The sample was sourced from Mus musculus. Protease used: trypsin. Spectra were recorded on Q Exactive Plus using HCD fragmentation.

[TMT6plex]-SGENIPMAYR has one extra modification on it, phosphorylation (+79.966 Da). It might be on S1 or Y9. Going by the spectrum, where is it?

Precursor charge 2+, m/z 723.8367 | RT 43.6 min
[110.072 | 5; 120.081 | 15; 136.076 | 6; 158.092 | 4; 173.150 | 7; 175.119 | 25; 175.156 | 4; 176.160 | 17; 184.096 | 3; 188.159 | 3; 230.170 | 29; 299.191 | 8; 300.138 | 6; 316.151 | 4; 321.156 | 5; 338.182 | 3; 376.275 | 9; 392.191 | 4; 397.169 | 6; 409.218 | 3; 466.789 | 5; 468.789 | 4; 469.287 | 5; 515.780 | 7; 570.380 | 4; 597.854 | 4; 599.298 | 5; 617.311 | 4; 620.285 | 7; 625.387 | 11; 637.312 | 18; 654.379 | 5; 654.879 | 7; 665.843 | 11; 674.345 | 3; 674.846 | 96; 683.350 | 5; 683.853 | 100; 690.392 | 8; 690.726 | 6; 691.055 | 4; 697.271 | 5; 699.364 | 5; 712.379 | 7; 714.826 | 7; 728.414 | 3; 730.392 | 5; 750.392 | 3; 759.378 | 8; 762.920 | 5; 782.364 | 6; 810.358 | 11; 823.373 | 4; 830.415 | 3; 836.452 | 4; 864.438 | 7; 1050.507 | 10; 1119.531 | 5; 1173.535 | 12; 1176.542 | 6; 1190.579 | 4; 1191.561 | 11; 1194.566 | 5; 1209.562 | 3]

Putting the modification on S1 matches y5 at 637.312, b5 at 810.358 and y9 at 1050.507; putting it on Y9 does not. The modification resides on S1; written in full, [TMT6plex]-S[Phospho]GENIPMAYR.

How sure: confident, 99%
Fragment matches: {"precursor-98^2+": 674.85, "cleaved tag": 230.17, "y1": 175.12, "y5": 637.31, "b5": 810.36, "y9": 1050.51, "y5-17": 620.29, "precursor-18^2+": 714.83, "b5-98": 712.38, "y7": 864.44, "a5": 782.36, "b1": 397.17, "imm. Y": 136.08, "PMA internal": 300.14, "y2-17": 321.16, "b4-98": 599.30, "b4": 697.27, "y1-17": 158.09, "y3-17": 392.19, "y6": 750.39, "y3": 409.22, "y2": 338.18}